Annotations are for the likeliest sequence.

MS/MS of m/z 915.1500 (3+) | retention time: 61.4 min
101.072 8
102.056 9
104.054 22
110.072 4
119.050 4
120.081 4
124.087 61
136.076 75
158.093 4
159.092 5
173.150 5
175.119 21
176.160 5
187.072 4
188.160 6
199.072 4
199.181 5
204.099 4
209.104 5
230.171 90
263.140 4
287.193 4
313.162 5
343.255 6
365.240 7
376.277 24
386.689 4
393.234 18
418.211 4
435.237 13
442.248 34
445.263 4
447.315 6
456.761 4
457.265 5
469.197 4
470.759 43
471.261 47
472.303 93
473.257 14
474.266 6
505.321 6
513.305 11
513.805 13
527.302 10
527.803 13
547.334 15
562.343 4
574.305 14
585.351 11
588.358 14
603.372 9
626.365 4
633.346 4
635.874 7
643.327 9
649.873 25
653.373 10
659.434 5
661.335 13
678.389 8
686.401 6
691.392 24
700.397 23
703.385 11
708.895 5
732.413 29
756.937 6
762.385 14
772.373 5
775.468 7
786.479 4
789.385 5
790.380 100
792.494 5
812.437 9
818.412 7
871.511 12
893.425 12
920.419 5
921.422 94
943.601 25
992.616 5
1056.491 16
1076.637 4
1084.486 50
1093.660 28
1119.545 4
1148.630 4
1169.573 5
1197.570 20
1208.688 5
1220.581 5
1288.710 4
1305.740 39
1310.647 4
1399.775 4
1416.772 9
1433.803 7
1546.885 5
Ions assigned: y1 +R 175.119, y3 +PY 435.237, y4 +K(tmt) 792.494, y6 +SI 992.616, y7 +T 1093.660, y7++ 547.334, y8 +D 1208.688, y9 +P 1305.740, y9++ 653.373, y10 +Q 1433.803, y11 +I 1546.885, b1 +(tmt)-G 287.193, b3 +GE 473.257, b4 +T 574.305, b5 +S 661.335, b6 +E 790.380, b7 +M 921.422, b8 +Y 1084.486, b9 +L 1197.570, b10 +I 1310.647, y1-NH3 158.093, y3-NH3 418.211, y4-NH3 775.468, y7-NH3 1076.637, y9-NH3 1288.710, y10-NH3 1416.772, y10-NH3++ 708.895, b5-H2O 643.327, b6-H2O 772.373, a3 445.263, a5 633.346, a6 762.385, a7 893.425, a8 1056.491, a9 1169.573, int. GE 187.072, int. TSIK(tmt) 659.434, int. PDTSIK(tmt) 871.511, imm Q 101.072, imm E 102.056, imm M 104.054, imm Y 136.076, intact tag 230.171
Peptide matches:
  (tmt)-GGETSEMYLIQPDTSIK(tmt)PYR - 0.90
PTMs: a TMT 6/10/11-plex tag on the N-terminus and a TMT 6/10/11-plex tag on K17
Elemental formula: C116[13C]8H197N27[15N]2O38S
Calculated monoisotopic mass: 2742.4304 Da
Error: -0.8 ppm
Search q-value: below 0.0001
Taxon: Mus musculus
Measured neutral mass: 2742.428 Da
Order not fixed by the main ion series: G2-E3, S15-I16, P18-Y19

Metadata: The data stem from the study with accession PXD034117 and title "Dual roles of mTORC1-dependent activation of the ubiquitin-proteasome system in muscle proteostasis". Species sampled: Mus musculus. Experimental condition: material: skeletal muscle. Proteolysis: trypsin. The experiment used Q Exactive HF as its mass spectrometer.